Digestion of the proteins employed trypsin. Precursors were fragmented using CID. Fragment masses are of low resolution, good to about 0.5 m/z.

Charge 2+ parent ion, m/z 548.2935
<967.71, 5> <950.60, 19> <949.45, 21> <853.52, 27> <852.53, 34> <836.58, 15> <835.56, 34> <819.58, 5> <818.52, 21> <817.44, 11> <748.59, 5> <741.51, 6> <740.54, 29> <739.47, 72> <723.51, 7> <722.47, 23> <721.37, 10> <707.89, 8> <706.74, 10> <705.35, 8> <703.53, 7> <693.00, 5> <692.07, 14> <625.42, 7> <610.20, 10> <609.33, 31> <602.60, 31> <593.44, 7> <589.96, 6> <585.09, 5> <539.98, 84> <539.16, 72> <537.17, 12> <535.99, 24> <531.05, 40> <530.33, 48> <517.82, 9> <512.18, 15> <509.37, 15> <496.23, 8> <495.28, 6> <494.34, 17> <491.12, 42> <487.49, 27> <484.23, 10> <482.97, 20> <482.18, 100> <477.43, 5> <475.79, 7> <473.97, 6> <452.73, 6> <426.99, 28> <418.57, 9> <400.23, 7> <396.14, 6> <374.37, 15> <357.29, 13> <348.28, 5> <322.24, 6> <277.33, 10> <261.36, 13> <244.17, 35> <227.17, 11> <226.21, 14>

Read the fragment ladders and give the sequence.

The precursor at m/z 548.2935, charge 2+, has a neutral mass of 1094.572 Da.

Series: y; read from: C-terminus; start: water plus a proton (19.018):
y2 261.36: +242.34 = a mass that would fit E + L/I, or K/Q + N
y3 374.37: +113.01 = L/I
y4 487.49: +113.12 = L/I
y5 602.60: +115.11 = D
y6 739.47: +136.87 = H
y7 852.53: +113.06 = L/I
From the last y ion to the whole peptide (MH+): 243.05 = a mass that would fit D + K/Q, or E + N, or G + W, or R + S

From the N-terminus, the b series, with one proton (1.007) as its origin:
b2 244.17: +243.16 = a mass that would fit D + K/Q, or E + N, or G + W, or R + S
b3 357.29: +113.12 = L/I
b4 494.34: +137.05 = H
b5 609.33: +114.99 = D
b6 722.47: +113.14 = L/I
b7 835.56: +113.09 = L/I
b8 949.45: +113.89 = N
MH+ less water exceeds the last b ion by 128.12, corresponding to K/Q

These singly charged ions give only part of the sequence: [243.16]LHDLLN(K/Q). Each L may be isoleucine.

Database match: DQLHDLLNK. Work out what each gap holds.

243.16 Da is DQ, whose residues add up to 243.086.
Its calculated mass is 1094.572 Da, and the precursor gives 1094.572.

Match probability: 99%
Assignments:
226.21,b2-H2O
244.17,b2
261.36,y2
357.29,b3
374.37,y3
426.99,y7 2+
477.43,b4-NH3
487.49,y4
491.12,y8 2+
494.34,b4
495.28,b4 M+1
539.16,p-H2O 2+
602.60,y5
609.33,b5
610.20,b5 M+1
705.35,b6-NH3
722.47,b6
723.51,b6 M+1
739.47,y6
740.54,y6 M+1
817.44,b7-H2O
818.52,b7-NH3
819.58,b7-NH3 M+1
835.56,b7
836.58,b7 M+1
852.53,y7
949.45,b8